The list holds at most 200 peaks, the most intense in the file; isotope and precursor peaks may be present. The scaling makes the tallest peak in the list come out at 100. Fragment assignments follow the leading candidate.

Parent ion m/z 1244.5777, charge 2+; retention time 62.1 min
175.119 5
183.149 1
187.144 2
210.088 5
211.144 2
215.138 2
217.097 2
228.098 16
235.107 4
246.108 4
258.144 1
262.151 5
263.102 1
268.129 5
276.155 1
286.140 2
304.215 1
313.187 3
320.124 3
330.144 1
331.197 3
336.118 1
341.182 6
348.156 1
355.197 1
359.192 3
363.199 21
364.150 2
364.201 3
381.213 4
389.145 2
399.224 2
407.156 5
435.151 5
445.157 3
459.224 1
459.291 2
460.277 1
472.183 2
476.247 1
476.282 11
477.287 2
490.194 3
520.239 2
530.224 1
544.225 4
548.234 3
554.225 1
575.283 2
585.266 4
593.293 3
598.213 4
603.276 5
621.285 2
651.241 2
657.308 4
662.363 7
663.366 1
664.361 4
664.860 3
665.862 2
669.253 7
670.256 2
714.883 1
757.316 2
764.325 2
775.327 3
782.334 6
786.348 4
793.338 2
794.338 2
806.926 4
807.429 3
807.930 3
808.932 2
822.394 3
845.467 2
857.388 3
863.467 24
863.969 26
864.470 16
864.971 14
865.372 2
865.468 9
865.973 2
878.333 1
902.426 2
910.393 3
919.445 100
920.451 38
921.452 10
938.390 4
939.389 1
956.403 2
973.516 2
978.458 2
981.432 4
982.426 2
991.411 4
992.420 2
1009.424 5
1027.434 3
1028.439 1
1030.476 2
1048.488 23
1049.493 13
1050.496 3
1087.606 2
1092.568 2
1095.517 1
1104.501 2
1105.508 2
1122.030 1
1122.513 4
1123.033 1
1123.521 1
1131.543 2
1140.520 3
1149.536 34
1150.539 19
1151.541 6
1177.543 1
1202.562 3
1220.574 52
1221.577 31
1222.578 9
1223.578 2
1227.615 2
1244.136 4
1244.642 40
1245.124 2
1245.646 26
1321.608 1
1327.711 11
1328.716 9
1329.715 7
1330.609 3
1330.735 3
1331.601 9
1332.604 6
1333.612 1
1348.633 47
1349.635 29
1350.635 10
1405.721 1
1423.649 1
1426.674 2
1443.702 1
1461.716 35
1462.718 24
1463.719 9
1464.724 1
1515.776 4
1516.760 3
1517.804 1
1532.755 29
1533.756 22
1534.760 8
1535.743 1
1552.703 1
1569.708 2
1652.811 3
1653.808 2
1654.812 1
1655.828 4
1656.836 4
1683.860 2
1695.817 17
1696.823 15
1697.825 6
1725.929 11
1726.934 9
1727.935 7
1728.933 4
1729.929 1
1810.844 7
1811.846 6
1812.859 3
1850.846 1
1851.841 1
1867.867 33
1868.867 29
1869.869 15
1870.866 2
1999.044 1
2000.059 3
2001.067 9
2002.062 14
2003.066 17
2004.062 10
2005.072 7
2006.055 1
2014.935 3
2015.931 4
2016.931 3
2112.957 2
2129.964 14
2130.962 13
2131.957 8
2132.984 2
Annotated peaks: y_1 175.12; y_2 262.15; y_3 363.20; y_4 476.28; y_5 662.36; y_6 822.39; y_7 919.45; y_8 1048.49; y_9 1149.54; y_10 1220.57; y_11 1348.63; y_12 1461.72; y_13 1532.76; y_14 1695.82; y_15 1810.84; y_16 1867.87; y_17 2014.94; y_18 2129.96; y_19(2+) 1122.03; b_3 246.11; b_4 359.19; b_6 621.29; b_8 793.34; b_9 956.40; b_10 1027.43; b_11 1140.52; b_15 1569.71; y_7-NH3 902.43; y_8-H2O 1030.48; y_10-H2O 1202.56; y_11-NH3 1331.60; y_12-H2O 1443.70; y_16-NH3 1850.85; b_3-H2O 228.10; b_4-H2O 341.18; b_6-H2O 603.28; b_8-H2O 775.33; b_9-H2O 938.39; b_10-H2O 1009.42; b_11-H2O 1122.51; b_13-H2O 1321.61; b_14-NH3 1423.65; a_4 331.20; a_6 593.29; int(TL-CO) 187.14; int(TL) 215.14; int(YA) 235.11; int(N[+0.9840]F) 263.10; int(ALQ) 313.19; int(N[+0.9840]FG) 320.12; int(GDY) 336.12; int(GDYA) 407.16; int(N[+0.9840]FGD) 435.15; int(YALQ) 476.25; y_3 13C 364.20; y_4 13C 477.29; y_5 13C 663.37; b_8 13C 794.34; y_7 13C 920.45; y_7 13C2 921.45; b_9-H2O 13C 939.39; b_10 13C 1028.44; y_8 13C 1049.49; y_8 13C2 1050.50; b_11-H2O 13C 1123.52; y_9 13C 1150.54; y_9 13C2 1151.54; y_10 13C 1221.58; y_10 13C2 1222.58; y_10 13C3 1223.58; y_11-NH3 13C 1332.60; y_11-NH3 13C2 1333.61; y_11 13C 1349.64; y_11 13C2 1350.64; y_12 13C 1462.72; y_12 13C2 1463.72; y_12 13C3 1464.72; y_13 13C 1533.76; y_13 13C2 1534.76; y_14 13C 1696.82; y_14 13C2 1697.83; y_15 13C 1811.85; y_15 13C2 1812.86; y_16-NH3 13C 1851.84; y_16 13C 1868.87; y_16 13C2 1869.87; y_16 13C3 1870.87; y_17 13C 2015.93; y_17 13C2 2016.93; y_18 13C 2130.96; y_18 13C2 2131.96
Proposed sequence: GSTLN[+0.9840]FGDYALQATEPC[+57.0215]WITSR
How sure: 99%
Formula: C109H162N28O37S
Error: +1.3 ppm
Cleavages seen: 19 of 21
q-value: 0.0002
Protein's organism: Synechocystis sp.
Precursor neutral mass: 2487.141 Da
Residues whose order the peaks leave open: G1-T3

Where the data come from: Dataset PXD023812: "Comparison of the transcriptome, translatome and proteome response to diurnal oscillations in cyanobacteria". The specimen is from Synechocystis sp. PCC 6803 substr. GT-I. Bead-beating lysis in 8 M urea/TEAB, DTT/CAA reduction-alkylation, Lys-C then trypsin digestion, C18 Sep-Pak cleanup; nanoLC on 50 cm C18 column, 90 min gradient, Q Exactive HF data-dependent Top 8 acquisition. Sample details: strain: PCC 6803 substrain GT-I; material: cells; medium: BG-11; setting: turbidostat photobioreactor, artificial day-night light regime, 7% CO2. Digestion: trypsin. Acquired on Q Exactive HF with HCD.